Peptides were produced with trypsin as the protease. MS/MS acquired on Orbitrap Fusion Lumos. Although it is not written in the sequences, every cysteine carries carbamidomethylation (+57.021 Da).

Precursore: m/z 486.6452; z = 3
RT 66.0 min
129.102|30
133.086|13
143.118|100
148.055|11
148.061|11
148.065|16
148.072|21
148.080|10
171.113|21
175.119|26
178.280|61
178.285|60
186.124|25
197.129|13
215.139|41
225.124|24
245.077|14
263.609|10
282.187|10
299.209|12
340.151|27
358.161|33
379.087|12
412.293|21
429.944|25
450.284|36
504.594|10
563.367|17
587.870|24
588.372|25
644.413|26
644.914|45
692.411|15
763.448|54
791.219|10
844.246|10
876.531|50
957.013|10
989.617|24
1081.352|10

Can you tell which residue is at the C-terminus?
Arginine, symbol R.

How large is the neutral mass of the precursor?
In daltons, 1456.914, from (m/z − 1.00728) × 3.

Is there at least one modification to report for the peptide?
No.

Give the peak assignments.
175.119: y1, 450.284: y3, 563.367: y4, 282.187: y4++, 692.411: y5, 763.448: y6, 876.531: y7, 989.617: y8, 587.870: y10++, 644.413: y11++, 429.944: y11+++, 171.113: b2, 143.118: a2, 299.209: int. LGK, 412.293: int. ILGK, 588.372: y10++ 13C

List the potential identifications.
1) GILGKIIAEIFKR - confident, 99%